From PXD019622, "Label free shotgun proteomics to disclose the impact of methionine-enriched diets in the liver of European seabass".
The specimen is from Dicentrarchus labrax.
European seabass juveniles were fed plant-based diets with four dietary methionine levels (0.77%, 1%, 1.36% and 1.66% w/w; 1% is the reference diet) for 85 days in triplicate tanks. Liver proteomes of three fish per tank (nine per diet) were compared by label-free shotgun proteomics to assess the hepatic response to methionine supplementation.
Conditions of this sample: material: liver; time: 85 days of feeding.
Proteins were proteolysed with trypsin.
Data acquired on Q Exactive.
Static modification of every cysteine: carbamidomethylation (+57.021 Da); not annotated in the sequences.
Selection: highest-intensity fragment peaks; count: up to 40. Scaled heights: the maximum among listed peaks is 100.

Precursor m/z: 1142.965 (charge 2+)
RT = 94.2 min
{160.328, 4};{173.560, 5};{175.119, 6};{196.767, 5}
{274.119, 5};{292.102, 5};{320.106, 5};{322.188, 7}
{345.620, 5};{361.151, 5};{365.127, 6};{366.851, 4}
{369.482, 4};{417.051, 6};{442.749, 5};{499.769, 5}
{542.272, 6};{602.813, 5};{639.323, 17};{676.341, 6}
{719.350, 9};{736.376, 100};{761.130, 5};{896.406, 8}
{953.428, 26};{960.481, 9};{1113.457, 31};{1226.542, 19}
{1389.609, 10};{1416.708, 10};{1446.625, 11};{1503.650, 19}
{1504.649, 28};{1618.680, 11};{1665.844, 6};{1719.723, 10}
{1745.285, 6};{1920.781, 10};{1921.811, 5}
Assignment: FGCSNTDGGYLCGCPPGYFR
Confidence: high
Calculated monoisotopic mass: 2283.9136 Da | Source protein: Fibrillin-1 (fbn1, A0A8P4KN02) | Location: 2700-2719 | Species: Dicentrarchus labrax | Measured neutral mass: 2283.915 Da
Matched peaks: 175.12 (y(1)), 274.12 (LC internal), 322.19 (y(2)), 365.13 (b(3)), 542.27 (y(4)), 639.32 (y(5)), 719.35 (y(6)-NH3), 736.38 (y(6)), 896.41 (y(7)), 953.43 (y(8)), 1113.46 (y(9)), 1226.54 (y(10)), 1389.61 (y(11)), 1446.63 (y(12)), 1503.65 (y(13)), 1504.65 (y(13) 13C), 1618.68 (y(14)), 1719.72 (y(15)), 1920.78 (y(17))